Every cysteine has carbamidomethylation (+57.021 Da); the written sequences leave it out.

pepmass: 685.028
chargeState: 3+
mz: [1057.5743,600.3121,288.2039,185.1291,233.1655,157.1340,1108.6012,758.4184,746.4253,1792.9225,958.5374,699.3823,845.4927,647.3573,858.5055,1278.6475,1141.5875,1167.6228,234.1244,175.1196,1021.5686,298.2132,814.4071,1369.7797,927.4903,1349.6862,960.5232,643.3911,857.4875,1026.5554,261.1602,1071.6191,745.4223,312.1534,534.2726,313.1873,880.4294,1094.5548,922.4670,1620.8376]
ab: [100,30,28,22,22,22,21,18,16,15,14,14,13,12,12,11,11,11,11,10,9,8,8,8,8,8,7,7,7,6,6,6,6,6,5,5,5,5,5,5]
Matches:
  FITATGIAHDVLDVPAEAGR	firm
Matched intensity: 29%
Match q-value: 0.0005
Protein: DNA primase/polymerase bifunctional N-terminal domain-containing protein (SRIMR7_29540, A0ABY3Z9T8)
Organism: Streptomyces rimosus
Residues whose order the peaks leave open: F1-I2, T3-A4, T5-I7, P15-G19
Identified fragments:
175.1196 → y1
233.1655 → a2
261.1602 → b2
312.1534 → int DVP
600.3121 → y6
699.3823 → y7
814.4071 → y8
927.4903 → y9
1026.5554 → y10
1141.5875 → y11
1278.6475 → y12
1349.6862 → y13
1620.8376 → y16
1792.9225 → y18

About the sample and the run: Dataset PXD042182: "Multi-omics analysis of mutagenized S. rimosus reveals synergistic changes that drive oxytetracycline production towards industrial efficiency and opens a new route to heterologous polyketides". The sample was prepared from Streptomyces rimosus subsp. rimosus. The sample: material: cells. The digest was prepared with trypsin. Which instrument? Q Exactive HF. Charge deconvolution was applied to those fragments whose charge was readable.